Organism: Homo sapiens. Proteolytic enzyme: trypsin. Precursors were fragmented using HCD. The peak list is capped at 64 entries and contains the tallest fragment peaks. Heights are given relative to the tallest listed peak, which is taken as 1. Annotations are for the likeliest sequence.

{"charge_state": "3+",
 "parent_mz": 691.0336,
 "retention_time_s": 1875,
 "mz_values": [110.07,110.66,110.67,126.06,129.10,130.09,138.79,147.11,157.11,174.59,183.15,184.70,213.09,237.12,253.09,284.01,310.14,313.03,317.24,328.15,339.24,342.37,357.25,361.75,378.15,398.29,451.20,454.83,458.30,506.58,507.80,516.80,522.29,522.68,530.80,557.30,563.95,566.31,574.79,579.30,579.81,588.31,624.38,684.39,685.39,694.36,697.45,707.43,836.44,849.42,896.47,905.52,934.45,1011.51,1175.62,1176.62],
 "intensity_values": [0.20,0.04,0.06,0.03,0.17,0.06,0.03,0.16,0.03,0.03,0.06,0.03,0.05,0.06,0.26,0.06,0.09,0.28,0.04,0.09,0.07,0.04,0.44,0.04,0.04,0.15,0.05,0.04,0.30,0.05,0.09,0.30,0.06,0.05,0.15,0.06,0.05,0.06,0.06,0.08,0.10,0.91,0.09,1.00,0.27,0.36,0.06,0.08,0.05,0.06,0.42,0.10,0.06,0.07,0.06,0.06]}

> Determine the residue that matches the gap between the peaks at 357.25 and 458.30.
The two peaks differ by 101.05; this matches threonine (T), residue mass 101.05.

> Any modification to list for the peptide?
No.

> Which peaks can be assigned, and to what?
147.11 y1 +K, 357.25 y3 +PL, 458.30 y4 +T, 684.39 y6 +PE, 896.47 y8 +PD, 1011.51 y9 +D, 574.79 y10^2+ +H, 398.29 b3 +LKR, 624.38 b5 +PE, 530.80 b9^2+, 1175.62 b10 +D, 588.31 b10^2+, 694.36 b12^2+ +PD, 129.10 y1-H2O, 130.09 y1-NH3, 339.24 y3-H2O, 707.43 b6-H2O, 905.52 b8-H2O, 579.30 b10-H2O^2+, 579.81 b10-NH3^2+, 849.42 b15-NH3^2+, 213.09 internal-DP, 253.09 internal-HD, 310.14 internal-PDP, 328.15 internal-PET, 451.20 internal-PTHD, 110.07 Imm-H, 1176.62 b10 13C

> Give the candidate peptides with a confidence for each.
LKRPETPTHDPDPETPLK, probability 99%

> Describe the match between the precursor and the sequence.
Expected m/z 691.0321; deviation +2.1 ppm.